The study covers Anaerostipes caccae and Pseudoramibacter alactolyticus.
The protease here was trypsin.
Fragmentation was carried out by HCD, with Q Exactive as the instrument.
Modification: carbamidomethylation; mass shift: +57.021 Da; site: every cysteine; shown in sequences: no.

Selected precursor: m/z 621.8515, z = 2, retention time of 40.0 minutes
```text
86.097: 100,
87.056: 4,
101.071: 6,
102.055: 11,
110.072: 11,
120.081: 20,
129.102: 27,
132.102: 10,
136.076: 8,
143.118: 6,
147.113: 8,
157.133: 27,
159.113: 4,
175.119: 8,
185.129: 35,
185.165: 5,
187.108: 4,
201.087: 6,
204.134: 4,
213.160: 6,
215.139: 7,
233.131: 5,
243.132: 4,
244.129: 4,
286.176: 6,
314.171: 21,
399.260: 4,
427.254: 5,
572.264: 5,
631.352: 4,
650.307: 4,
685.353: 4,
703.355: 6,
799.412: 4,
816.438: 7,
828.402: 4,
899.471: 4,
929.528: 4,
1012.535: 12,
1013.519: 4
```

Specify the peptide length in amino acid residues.
Peptide length = 11 residues.

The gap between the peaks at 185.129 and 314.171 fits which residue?
The match is glutamate (E): gap 129.042, residue mass 129.043.

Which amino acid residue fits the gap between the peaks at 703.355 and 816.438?
The match is leucine or isoleucine (L/I): gap 113.083, residue mass 113.084.

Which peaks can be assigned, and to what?
immonium L/I: 86.097
immonium N: 87.056
immonium E: 102.055
y1: 132.102
a2: 157.133
b2: 185.129
int AE: 201.087
y2-H2O: 213.160
int EL-CO: 215.139
int EL: 243.132
int DK: 244.129
a3: 286.176
b3: 314.171
a4: 399.260
b4: 427.254
y6-H2O: 685.353
y6: 703.355
y7-NH3: 799.412
y7: 816.438
y8: 929.528
b9: 1012.535

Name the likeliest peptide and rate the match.
LAELLDKDNVL (0.99)

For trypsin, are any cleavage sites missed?
Yes; the enzyme missed 1, after K7.